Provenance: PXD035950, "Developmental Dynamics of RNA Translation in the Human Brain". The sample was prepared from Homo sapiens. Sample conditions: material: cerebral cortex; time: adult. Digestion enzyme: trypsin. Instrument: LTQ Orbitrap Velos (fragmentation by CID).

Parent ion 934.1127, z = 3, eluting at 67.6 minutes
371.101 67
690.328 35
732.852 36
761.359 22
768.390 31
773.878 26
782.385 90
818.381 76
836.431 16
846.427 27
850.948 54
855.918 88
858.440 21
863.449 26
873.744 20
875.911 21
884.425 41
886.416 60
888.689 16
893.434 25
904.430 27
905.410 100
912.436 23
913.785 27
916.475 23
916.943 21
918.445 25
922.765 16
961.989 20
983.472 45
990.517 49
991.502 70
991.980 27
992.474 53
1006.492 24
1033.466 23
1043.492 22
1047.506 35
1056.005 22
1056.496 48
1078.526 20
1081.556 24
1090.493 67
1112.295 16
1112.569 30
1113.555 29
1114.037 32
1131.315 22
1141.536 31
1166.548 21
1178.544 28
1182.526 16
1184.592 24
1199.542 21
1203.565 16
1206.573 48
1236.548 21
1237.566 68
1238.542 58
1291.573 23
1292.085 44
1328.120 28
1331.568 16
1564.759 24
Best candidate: SGPFGQ[Deamidated]IFRPDNFVFGQSGAGNN[Deamidated]WAK, tentative, 40% / SGPFGQ[Deamidated]IFRPDNFVFGQSGAGN[Deamidated]NWAK, speculative, 30% / SGPFGQIFRPDN[Deamidated]FVFGQSGAGNN[Deamidated]WAK, speculative, 10% / SGPFGQIFRPDN[Deamidated]FVFGQSGAGN[Deamidated]NWAK, speculative, 10%
Positional isomers that this scan does not fully resolve.
Precursor neutral mass: 2799.316 Da
Explained peaks (top candidate): y6+ (690.328), y7+ (761.359), y8+ (818.381), y9+ (905.410), y10+ (1033.466), y11+ (1090.493), y12+ (1237.566), y18++ (983.472), y20++ (1113.555), y22++ (1206.573), b9+ (991.502), b11+ (1203.565), b13++ (732.852), b14++ (782.385), b15++ (855.918), b16++ (884.425), b18++ (991.980), b20++ (1056.005), b22++ (1141.536), b24++ (1292.085), b14-NH3++ (773.878), b16-NH3++ (875.911), b20-NH3++ (1047.506), b18++ isotope (992.474)